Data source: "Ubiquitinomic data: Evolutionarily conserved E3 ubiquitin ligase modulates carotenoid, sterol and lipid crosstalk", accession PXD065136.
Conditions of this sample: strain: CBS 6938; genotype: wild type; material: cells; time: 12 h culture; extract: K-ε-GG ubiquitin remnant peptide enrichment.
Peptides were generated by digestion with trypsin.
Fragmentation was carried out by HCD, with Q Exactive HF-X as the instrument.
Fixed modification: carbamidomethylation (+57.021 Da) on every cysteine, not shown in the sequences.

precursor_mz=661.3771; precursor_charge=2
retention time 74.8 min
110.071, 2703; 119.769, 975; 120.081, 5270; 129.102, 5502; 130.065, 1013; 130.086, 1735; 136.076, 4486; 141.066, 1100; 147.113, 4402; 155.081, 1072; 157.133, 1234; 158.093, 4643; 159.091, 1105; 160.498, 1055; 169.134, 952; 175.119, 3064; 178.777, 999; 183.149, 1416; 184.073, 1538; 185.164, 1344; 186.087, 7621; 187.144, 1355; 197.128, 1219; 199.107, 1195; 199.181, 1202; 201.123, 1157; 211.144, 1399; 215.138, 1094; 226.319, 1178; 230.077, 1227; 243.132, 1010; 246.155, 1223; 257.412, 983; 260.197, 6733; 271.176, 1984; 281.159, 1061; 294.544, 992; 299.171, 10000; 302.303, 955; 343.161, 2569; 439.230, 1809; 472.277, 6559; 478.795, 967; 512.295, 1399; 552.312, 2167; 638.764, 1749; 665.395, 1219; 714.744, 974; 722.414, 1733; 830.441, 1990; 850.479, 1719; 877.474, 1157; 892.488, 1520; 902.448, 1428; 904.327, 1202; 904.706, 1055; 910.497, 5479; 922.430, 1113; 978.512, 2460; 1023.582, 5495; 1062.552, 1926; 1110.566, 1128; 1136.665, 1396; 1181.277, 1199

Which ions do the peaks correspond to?
147.11 y1+, 260.20 y2+, 472.28 y4+, 722.41 y6+, 910.50 y8+, 1023.58 y9+, 512.30 y9++, 1136.67 y10+, 186.09 b2+, 299.17 b3+, 850.48 b8+, 1062.55 b10+, 129.10 y1-H2O+, 130.09 y1-NH3+, 892.49 y8-H2O+, 281.16 b3-H2O+, 158.09 a2+, 271.18 a3+, 183.15 int(LP-CO), 201.12 int(LS), 211.14 int(LP), 439.23 int(LSTH), 110.07 imm(H)

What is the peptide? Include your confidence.
NALLSTHLPDLK
Probability correct: 99%

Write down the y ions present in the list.
y1, y2, y4, y6, y8, y9 and y10.

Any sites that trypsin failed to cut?
Missed sites: 0.